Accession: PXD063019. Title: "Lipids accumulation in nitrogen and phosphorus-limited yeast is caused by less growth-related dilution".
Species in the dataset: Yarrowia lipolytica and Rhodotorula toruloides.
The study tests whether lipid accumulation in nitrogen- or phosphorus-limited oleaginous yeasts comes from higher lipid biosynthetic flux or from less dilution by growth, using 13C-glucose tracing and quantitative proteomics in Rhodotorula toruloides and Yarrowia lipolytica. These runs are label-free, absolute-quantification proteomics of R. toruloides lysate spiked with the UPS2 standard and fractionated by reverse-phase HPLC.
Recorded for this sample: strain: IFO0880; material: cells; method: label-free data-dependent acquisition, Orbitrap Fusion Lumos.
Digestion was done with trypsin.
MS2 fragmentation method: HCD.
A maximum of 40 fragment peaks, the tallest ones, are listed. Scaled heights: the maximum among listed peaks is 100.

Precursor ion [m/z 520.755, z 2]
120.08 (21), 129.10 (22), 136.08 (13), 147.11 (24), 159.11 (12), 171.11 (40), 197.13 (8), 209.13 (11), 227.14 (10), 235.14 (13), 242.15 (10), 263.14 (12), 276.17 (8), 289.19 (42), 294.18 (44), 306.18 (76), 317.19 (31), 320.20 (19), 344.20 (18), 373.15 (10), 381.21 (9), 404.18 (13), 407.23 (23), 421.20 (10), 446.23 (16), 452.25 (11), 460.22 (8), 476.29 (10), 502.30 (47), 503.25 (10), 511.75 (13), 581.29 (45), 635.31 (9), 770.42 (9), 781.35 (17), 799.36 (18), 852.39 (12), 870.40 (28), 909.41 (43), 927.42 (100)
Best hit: IGAW(+31.99)EASFK (strong, 90%)
Mods: dioxidation on W4; Molecular formula: C48H69N11O15; Intensity explained: 53%; Bond coverage: 8 of 8; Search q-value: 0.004; Residues the ladder does not order: none
Peak assignments: y1 147.11 | y2 294.18 | y3 381.21 | y4 452.25 | y5 581.29 | y6 799.36 | y7 870.40 | y8 927.42 | b2 171.11 | b3 242.15 | b4 460.22 | y1-H2O 129.10 | y2-H2O 276.17 | y6-H2O 781.35 | y7-H2O 852.39 | y8-H2O 909.41 | prec-H2O²⁺ 511.75 | immonium F 120.08